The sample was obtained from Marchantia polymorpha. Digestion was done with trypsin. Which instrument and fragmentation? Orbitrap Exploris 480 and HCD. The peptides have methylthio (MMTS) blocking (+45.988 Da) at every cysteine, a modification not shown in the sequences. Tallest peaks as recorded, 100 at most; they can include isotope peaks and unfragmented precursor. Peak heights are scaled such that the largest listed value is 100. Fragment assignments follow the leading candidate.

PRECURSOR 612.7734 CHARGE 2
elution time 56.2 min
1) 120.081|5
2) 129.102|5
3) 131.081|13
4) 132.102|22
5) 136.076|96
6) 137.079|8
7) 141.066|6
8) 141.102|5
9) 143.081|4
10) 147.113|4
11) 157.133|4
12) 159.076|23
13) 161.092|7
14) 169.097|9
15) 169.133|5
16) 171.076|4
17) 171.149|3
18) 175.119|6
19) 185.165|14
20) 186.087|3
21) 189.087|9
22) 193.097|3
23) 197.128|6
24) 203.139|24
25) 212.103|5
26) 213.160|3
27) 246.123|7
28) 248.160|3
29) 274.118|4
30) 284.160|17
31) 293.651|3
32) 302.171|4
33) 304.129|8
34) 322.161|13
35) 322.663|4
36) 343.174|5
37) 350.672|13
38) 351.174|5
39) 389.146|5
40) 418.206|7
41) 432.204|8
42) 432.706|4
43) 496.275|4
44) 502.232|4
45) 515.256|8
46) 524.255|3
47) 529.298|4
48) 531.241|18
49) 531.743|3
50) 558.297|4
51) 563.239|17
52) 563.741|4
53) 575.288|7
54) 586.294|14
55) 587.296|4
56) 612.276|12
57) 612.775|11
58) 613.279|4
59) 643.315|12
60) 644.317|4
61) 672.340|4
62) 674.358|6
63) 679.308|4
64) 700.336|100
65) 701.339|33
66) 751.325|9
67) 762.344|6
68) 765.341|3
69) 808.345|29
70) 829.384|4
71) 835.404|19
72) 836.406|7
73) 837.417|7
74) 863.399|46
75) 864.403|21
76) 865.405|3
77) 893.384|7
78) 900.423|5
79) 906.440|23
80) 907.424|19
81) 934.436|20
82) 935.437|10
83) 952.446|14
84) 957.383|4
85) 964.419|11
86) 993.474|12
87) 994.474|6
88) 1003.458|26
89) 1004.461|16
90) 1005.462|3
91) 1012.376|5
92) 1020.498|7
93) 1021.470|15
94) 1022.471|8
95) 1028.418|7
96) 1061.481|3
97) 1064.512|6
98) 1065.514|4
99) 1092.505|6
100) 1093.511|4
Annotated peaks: 175.119 [y1]; 679.308 [y5]; 957.383 [y7]; 1028.418 [y8]; 563.239 [y9^2]; 197.128 [b2]; 762.344 [y6-64]; 893.384 [y7-64]; 964.419 [y8-64]; 1061.481 [y9-64]; 531.241 [y9-64^2]; 169.133 [a2]; 612.775 [precursor^2]; 531.743 [y9-64^2 isotope]; 563.741 [y9^2 isotope]; 613.279 [precursor^2 isotope]
Interpretation: VPAMM(+15.99)ELM(+15.99)DR
Assignment confidence: 85%
Alternative assignments: none
Modifications: oxidation on M5 and oxidation on M8
Chemical formula: C49H85N13O17S3
Monoisotopic mass: 1223.5349 Da
Error: -2.1 ppm
Intensity explained: 11%
Bonds covered: 5 of 9
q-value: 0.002
Order taken from the database: M4-M5, E6-D9